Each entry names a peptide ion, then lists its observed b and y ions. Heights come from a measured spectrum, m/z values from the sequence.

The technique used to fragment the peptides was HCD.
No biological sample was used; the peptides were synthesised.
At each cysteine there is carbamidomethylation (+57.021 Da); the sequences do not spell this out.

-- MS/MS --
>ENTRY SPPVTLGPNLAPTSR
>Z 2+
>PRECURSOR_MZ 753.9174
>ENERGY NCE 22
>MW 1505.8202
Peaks
175.119 = 22 <y1>
185.092 = 227 <b2>
262.151 = 14 <y2>
282.145 = 74 <b3>
363.199 = 22 <y3>
381.213 = 207 <b4>
460.251 = 343 <y4>
482.261 = 197 <b5>
531.289 = 131 <y5>
563.814 = 18 <y11^2>
595.345 = 486 <b6>
644.373 = 25 <y6>
652.366 = 284 <b7>
661.875 = 599 <y13^2>
710.401 = 325 <y14^2>
749.419 = 15 <b8>
855.468 = 473 <y8>
912.490 = 999 <y9>
976.546 = 74 <b10>
1025.574 = 280 <y10>
1047.583 = 202 <b11>
1126.621 = 345 <y11>
1225.690 = 49 <y12>
1322.743 = 506 <y13>

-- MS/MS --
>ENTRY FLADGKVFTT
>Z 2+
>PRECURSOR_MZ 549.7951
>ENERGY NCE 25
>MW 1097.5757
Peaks
120.066 = 64 <y1>
221.113 = 66 <y2>
261.160 = 461 <b2>
332.197 = 70 <b3>
368.182 = 5 <y3>
419.719 = 4 <y8^2>
439.742 = 5 <b8^2>
447.224 = 35 <b4>
467.250 = 11 <y4>
476.261 = 45 <y9^2>
490.266 = 27 <b9^2>
504.245 = 5 <b5>
595.345 = 9 <y5>
632.340 = 11 <b6>
652.366 = 93 <y6>
731.409 = 35 <b7>
767.393 = 197 <y7>
838.430 = 999 <y8>
878.477 = 73 <b8>
951.515 = 67 <y9>
979.525 = 60 <b9>

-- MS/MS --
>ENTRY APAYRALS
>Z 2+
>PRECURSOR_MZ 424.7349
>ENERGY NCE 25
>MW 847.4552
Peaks
106.050 = 25 <y1>
169.097 = 117 <b2>
219.134 = 8 <y2>
240.134 = 24 <b3>
280.153 = 6 <b5^2>
315.672 = 10 <b6^2>
340.690 = 11 <y6^2>
372.214 = 57 <b7^2>
389.216 = 999 <y7^2>
403.198 = 2 <b4>
446.272 = 21 <y4>
559.299 = 9 <b5>
609.336 = 127 <y5>
630.336 = 18 <b6>
680.373 = 443 <y6>
743.420 = 24 <b7>
777.425 = 100 <y7>

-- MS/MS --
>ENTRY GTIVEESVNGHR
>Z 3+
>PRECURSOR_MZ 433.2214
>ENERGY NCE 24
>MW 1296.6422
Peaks
159.076 = 175 <b2>
175.119 = 63 <y1>
185.103 = 6 <y3^2>
242.125 = 37 <y4^2>
272.160 = 72 <b3>
291.659 = 27 <y5^2>
312.178 = 33 <y2>
335.175 = 71 <y6^2>
369.199 = 131 <y3>
371.229 = 26 <b4>
399.696 = 131 <y7^2>
464.218 = 575 <y8^2>
483.242 = 377 <y4>
500.271 = 5 <b5>
513.752 = 999 <y9^2>
562.273 = 11 <b11^2>
570.294 = 343 <y10^2>
582.311 = 91 <y5>
669.343 = 226 <y6>
716.346 = 5 <b7>
798.385 = 269 <y7>
927.428 = 202 <y8>
1026.496 = 14 <y9>

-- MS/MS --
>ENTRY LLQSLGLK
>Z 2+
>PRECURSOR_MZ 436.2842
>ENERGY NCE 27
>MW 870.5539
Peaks
147.113 = 63 <y1>
227.175 = 263 <b2>
260.197 = 24 <y2>
317.218 = 81 <y3>
323.200 = 30 <y6^2>
355.234 = 23 <b3>
379.742 = 78 <y7^2>
430.302 = 49 <y4>
442.266 = 5 <b4>
517.334 = 249 <y5>
645.393 = 999 <y6>
725.456 = 51 <b7>
758.477 = 336 <y7>

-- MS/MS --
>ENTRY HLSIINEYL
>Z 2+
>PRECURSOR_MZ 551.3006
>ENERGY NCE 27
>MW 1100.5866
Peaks
132.102 = 380 <y1>
251.150 = 103 <b2>
295.165 = 227 <y2>
404.222 = 222 <b7^2>
451.266 = 181 <b4>
564.350 = 240 <b5>
678.393 = 333 <b6>
807.436 = 999 <b7>
970.499 = 213 <b8>

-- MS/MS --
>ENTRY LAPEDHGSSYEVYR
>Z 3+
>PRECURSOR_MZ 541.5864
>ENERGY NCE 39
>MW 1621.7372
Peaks
175.119 = 797 <y1>
185.128 = 430 <b2>
338.182 = 337 <y2>
437.251 = 580 <y3>
549.254 = 444 <y9^2>
566.293 = 598 <y4>
606.768 = 157 <y10^2>
671.289 = 143 <y11^2>
719.815 = 432 <y12^2>
729.357 = 240 <y5>
816.389 = 354 <y6>
903.421 = 355 <y7>
960.442 = 999 <y8>
1097.501 = 236 <y9>
1212.528 = 137 <y10>
1341.571 = 55 <y11>